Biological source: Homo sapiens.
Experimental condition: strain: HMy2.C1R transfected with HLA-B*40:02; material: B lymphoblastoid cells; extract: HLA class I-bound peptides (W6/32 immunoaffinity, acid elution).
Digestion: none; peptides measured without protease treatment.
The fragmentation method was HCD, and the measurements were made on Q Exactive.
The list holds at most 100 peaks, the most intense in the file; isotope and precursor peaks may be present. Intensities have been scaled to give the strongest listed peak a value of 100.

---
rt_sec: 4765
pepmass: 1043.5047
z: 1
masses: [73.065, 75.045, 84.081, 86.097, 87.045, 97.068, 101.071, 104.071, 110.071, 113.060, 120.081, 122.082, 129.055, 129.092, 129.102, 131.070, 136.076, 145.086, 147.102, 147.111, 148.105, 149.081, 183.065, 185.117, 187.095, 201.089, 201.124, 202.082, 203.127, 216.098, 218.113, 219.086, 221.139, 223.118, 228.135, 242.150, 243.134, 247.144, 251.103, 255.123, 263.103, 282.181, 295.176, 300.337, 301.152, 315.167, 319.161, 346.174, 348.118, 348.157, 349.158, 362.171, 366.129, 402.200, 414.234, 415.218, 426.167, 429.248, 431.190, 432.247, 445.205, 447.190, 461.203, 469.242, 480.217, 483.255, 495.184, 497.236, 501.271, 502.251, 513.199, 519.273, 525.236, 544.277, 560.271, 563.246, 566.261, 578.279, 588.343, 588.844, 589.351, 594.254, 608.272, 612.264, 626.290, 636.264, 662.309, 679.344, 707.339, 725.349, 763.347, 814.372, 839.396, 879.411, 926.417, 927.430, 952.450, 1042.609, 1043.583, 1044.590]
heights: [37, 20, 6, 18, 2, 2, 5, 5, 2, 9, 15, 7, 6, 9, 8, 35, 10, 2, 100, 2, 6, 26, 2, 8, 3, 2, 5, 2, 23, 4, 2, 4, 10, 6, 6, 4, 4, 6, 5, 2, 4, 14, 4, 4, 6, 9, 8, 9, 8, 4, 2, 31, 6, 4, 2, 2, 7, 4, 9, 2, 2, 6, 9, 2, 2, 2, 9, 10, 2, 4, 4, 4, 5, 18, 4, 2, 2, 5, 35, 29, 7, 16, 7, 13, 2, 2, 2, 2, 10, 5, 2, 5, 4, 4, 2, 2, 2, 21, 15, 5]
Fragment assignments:
  362.171 b3
  86.097 imm L/I
  594.254 b5-18
  120.081 imm F
  612.264 b5
  136.076 imm Y
  497.236 a4
  707.339 b6-18
  319.161 y3
  301.152 y3-18
  247.144 b2
  525.236 b4
  725.349 b6
  839.396 b7
  502.251 y5-17
  519.273 y5
  926.417 b8
  432.247 y4
  414.234 y4-18
  415.218 y4-17
  501.271 y5-18
Candidate sequences:
1. VFDYSINSV (99%)
Molecular formula: C48H70N10O16 | Theoretical neutral mass: 1042.4971 Da | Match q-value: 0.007 | Taxon: Homo sapiens | Order not fixed by the main ion series: V1-F2